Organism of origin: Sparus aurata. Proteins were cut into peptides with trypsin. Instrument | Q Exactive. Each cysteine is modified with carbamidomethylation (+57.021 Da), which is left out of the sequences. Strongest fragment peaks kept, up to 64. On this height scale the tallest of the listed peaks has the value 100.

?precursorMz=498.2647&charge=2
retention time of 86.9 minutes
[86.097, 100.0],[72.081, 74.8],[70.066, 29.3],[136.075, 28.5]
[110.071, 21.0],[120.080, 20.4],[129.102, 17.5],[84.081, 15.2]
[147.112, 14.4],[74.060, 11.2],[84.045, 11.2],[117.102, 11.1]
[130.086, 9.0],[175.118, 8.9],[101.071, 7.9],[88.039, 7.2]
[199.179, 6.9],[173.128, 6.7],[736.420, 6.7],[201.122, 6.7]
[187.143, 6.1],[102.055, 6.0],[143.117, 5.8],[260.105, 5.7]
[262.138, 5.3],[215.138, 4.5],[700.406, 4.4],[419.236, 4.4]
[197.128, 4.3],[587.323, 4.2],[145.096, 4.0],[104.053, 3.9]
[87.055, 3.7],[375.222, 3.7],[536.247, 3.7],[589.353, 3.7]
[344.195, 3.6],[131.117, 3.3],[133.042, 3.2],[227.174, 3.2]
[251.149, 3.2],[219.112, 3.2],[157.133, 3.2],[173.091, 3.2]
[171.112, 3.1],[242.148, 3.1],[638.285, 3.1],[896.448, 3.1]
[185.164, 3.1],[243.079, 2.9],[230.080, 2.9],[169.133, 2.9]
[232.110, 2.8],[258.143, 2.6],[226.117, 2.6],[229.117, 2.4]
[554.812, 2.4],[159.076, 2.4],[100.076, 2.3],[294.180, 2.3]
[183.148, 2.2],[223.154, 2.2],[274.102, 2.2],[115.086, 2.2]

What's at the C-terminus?
Lysine, symbol K.

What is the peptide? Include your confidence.
VCFTLLDK
Certainty: 99%
Alternatives: nothing close

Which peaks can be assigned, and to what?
[(86.097, "L/I immonium"), (72.081, "V immonium"), (120.080, "F immonium"), (129.102, "y1-H2O+"), (84.081, "K-NH3 immonium"), (147.112, "y1+"), (74.060, "T immonium"), (130.086, "y1-NH3+"), (88.039, "D immonium"), (199.179, "LL-CO internal"), (736.420, "y6+"), (201.122, "LD-CO internal"), (187.143, "TL-CO internal"), (260.105, "b2+"), (262.138, "y2+"), (215.138, "TL internal"), (197.128, "TL-H2O internal"), (375.222, "y3+"), (589.353, "y5+"), (133.042, "C(cam) immonium"), (227.174, "LL internal"), (896.448, "y7+"), (232.110, "a2+"), (229.117, "LD internal")]